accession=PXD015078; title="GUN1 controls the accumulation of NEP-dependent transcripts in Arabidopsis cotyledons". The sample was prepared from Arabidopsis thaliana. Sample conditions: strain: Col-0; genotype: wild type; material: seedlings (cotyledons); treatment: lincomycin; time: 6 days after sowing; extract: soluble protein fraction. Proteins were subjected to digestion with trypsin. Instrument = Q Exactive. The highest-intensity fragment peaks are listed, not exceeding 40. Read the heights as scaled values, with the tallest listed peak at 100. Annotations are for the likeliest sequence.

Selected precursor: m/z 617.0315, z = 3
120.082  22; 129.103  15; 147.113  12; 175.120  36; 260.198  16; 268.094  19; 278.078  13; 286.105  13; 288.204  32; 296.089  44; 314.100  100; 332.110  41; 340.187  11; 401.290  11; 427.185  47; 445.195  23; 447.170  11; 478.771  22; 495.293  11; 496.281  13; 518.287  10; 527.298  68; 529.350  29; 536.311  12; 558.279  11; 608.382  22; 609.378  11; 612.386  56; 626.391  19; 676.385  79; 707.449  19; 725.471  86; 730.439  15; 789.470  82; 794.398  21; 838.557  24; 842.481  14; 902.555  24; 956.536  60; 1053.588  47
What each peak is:
147.113,y1
260.198,y2
518.287,y4
730.439,y6
956.536,y8
478.771,y8++
1053.588,y9
527.298,y9++
626.391,b6
129.103,y1-H2O
495.293,b5-H2O
496.281,b5-NH3
608.382,b6-H2O
707.449,b7-H2O
340.187,internal PEL
536.311,internal PPELV
Assignment: QTLLGLVAPPELVEELK (prob. 90%)
Chemical formula: C85H145N19O26
Monoisotopic mass: 1848.0608 Da
Mass error: +6.4 ppm
Explained intensity: 31%
Bonds covered: 7 of 16